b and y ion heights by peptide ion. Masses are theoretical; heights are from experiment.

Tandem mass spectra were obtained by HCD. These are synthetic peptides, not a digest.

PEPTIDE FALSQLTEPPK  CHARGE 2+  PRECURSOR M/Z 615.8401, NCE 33
147.113 50 y1
219.113 549 b2
244.166 140 y2
332.197 70 b3
341.218 999 y3
419.229 20 b4
470.261 50 y4
506.787 10 y9++
547.287 20 b5
571.309 130 y5
684.393 140 y6
812.451 100 y7
899.483 360 y8
1012.567 210 y9
1083.604 60 y10

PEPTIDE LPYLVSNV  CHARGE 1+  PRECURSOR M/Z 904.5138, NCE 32
211.144 180 b2
232.129 30 y2
319.161 60 y3
374.207 999 b3
487.292 380 b4
586.360 150 b5
673.392 50 b6
787.435 50 b7
791.430 30 y7

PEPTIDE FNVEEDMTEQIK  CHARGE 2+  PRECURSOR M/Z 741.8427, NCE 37
147.113 180 y1
260.197 110 y2
262.119 999 b2
361.187 80 b3
388.255 90 y3
517.298 130 y4
618.346 120 y5
749.386 130 y6
864.413 130 y7
993.456 140 y8
1122.498 150 y9
1221.567 40 y10

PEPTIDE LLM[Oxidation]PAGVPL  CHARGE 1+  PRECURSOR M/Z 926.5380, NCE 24
374.211 40 b3
542.301 30 b5
553.334 130 y6
599.322 40 b6
698.391 999 b7
700.370 30 y7

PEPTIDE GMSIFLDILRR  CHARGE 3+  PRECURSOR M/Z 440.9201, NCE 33
175.119 200 y1
189.069 100 b2
276.101 40 b3
279.198 360 y4++
331.220 20 y2
336.711 50 y5++
393.253 110 y6++
444.304 30 y3
466.787 649 y7++
523.329 190 y8++
557.388 60 y4
566.846 999 y9++
672.415 70 y5
785.499 50 y6
932.568 40 y7

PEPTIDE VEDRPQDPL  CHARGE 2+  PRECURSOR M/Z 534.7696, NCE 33
229.118 90 b2
229.155 619 y2
344.182 50 y3
420.696 60 b7++
469.222 20 b8++
500.246 90 b4
569.293 20 y5
725.358 150 b6
840.385 999 b7
937.437 20 b8
969.464 180 y8